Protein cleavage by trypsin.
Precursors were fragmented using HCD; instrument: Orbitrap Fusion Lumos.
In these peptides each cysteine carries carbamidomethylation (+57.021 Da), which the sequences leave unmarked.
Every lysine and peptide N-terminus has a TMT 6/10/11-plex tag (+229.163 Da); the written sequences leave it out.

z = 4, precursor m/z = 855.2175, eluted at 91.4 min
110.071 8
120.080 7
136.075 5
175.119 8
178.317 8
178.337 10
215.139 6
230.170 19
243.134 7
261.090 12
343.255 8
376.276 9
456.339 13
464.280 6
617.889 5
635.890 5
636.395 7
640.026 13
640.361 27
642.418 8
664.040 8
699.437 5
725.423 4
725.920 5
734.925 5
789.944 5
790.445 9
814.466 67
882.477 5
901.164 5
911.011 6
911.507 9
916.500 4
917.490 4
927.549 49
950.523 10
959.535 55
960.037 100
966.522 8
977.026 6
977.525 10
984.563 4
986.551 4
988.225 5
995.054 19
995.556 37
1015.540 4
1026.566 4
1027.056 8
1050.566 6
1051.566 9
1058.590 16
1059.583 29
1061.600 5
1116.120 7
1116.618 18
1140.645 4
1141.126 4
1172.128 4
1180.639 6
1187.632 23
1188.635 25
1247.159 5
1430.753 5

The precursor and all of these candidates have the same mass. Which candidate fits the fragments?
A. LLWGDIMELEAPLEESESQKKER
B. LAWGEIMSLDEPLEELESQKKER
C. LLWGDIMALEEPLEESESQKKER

Option A, LLWGDIMELEAPLEESESQKKER.

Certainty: 0.99
Peak labels:
175.119  y1
725.423  y8²⁺
789.944  y9²⁺
911.011  y11²⁺
959.535  y12²⁺
640.026  y12³⁺
995.054  y13²⁺
1059.583  y14²⁺
1116.120  y15²⁺
1180.639  y16²⁺
343.255  b1
456.339  b2
642.418  b3
699.437  b4
814.466  b5
927.549  b6
1058.590  b7
1187.632  b8
950.523  y12-H2O²⁺
1050.566  y14-H2O²⁺
1172.128  y16-NH3²⁺
215.139  int. EL-CO
243.134  int. EL
261.090  int. ME
230.170  whole tag
640.361  y12³⁺ isotope
725.920  y8²⁺ isotope
911.507  y11²⁺ isotope
960.037  y12²⁺ isotope
995.556  y13²⁺ isotope
1188.635  b8 isotope